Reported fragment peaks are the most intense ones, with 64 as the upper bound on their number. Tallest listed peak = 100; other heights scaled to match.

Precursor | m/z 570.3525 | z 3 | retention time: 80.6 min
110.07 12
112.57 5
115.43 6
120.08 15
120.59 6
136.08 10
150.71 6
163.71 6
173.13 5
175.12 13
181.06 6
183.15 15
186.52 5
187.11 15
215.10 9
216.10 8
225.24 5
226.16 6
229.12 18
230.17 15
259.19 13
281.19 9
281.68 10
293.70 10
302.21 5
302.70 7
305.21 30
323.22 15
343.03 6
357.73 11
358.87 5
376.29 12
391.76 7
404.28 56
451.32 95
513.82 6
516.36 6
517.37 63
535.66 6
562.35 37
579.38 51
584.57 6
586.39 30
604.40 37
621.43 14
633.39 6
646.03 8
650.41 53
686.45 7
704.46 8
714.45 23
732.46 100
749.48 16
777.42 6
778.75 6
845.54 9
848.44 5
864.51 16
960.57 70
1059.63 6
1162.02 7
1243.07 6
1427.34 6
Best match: [+304.2071]-VLSQIDVAQK[+304.2071] 0.99
Error: -1.4 ppm
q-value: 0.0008
Protein: Dystrophin (DMD, P11532)
Location: 1440-1449
Species: Homo sapiens
Precursor neutral mass: 1708.036 Da
Order not fixed by the main ion series: none
Interpreted peaks: 187.11 is int. DV-CO; 215.10 is int. DV; 216.10 is int. SQ; 226.16 is y1++; 229.12 is int. ID; 281.68 is y2-NH3++; 305.21 is tag ion; 376.29 is a1+; 404.28 is b1+; 451.32 is y1+; 517.37 is b2+; 562.35 is y2-NH3+; 579.38 is y2+; 586.39 is b3-H2O+; 604.40 is b3+; 633.39 is y3-NH3+; 650.41 is y3+; 704.46 is a4+; 714.45 is b4-H2O+; 732.46 is b4+; 749.48 is y4+; 845.54 is b5+; 864.51 is y5+; 960.57 is b6+; 1059.63 is b7+

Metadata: The biological material was derived from Homo sapiens. The digestion used trypsin. Run on Orbitrap Exploris 480, fragmented with HCD.